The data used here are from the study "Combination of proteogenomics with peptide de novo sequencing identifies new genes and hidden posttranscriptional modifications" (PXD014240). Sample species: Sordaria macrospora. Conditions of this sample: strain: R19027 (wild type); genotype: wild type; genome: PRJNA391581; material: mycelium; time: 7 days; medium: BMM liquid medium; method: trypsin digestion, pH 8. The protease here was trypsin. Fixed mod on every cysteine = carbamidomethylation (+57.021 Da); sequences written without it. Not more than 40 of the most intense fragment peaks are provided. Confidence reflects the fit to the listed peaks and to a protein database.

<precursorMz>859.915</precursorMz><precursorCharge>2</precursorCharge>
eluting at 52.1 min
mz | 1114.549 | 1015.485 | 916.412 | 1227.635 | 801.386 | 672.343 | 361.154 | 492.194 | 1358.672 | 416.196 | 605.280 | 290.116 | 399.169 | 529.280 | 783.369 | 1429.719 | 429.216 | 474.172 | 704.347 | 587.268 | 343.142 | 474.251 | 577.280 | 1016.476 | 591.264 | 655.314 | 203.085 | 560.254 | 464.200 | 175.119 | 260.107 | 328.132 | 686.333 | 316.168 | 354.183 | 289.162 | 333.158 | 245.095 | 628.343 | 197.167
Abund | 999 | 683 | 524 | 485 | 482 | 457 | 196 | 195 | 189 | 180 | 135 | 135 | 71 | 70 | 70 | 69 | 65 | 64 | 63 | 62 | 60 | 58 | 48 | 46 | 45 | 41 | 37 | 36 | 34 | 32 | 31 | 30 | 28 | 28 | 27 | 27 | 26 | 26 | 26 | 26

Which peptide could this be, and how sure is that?
1. TGMAMIVVDEPTGQNR (0.99)

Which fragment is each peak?
175.119 = y1, 203.085 = internal-MA, 260.107 = internal-GMA, 289.162 = y2, 290.116 = b3, 316.168 = internal-AMI, 333.158 = a4, 343.142 = b4-H2O, 361.154 = b4, 464.200 = a5, 492.194 = b5, 577.280 = a6, 587.268 = b6-H2O, 605.280 = b6, 655.314 = y6-NH3, 672.343 = y6, 686.333 = b7-H2O, 704.347 = b7, 783.369 = y7-H2O, 801.386 = y7, 916.412 = y8, 1015.485 = y9, 1114.549 = y10, 1227.635 = y11, 1358.672 = y12, 1429.719 = y13